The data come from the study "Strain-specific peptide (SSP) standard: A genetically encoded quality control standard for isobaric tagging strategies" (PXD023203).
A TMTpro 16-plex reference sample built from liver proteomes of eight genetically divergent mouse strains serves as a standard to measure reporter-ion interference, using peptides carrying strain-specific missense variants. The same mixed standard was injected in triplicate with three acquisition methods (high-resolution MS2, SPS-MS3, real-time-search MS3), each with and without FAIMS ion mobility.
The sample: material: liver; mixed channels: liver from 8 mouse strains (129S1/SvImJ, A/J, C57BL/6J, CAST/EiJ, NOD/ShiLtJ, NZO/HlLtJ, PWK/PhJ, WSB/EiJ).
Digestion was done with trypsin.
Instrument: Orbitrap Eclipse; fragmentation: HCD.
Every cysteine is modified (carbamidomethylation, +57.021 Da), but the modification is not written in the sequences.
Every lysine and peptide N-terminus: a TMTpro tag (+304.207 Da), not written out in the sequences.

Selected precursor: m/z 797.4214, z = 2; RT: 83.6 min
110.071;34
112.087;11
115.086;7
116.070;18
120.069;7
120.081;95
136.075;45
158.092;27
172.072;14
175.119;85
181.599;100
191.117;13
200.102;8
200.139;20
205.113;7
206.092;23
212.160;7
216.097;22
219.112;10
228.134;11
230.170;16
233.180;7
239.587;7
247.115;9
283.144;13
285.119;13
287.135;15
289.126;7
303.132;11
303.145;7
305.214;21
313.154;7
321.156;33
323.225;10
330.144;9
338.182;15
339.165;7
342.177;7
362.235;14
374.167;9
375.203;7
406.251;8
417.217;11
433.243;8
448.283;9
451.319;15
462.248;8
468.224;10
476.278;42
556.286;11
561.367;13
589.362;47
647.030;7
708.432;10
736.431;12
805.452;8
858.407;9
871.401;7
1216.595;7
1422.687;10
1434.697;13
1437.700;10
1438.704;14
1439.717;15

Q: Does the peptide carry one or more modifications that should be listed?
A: None to report.

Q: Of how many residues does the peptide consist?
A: 11 residues long.

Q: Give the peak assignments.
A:
175.119 → y1
338.182 → y2
556.286 → y4
858.407 → y7
362.235 → b1
476.278 → b2
589.362 → b3
736.431 → b4
158.092 → y1-NH3
321.156 → y2-NH3
468.224 → y3-NH3
805.452 → b5-H2O
448.283 → a2
561.367 → a3
708.432 → a4
191.117 → int. AF-CO
200.102 → int. QA
200.139 → int. NL-CO
216.097 → int. SQ
219.112 → int. AF
228.134 → int. NL
285.119 → int. SSQ-H2O
287.135 → int. SQA
303.132 → int. SSQ
374.167 → int. SSQA
375.203 → int. NLF
112.087 → immonium R-NH3
120.081 → immonium F
136.075 → immonium Y
305.214 → tag ion

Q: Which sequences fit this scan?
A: GNLFSSQAFYR (very strong, 99%)

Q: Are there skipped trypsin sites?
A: None.

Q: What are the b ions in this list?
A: b1, b2, b3 and b4.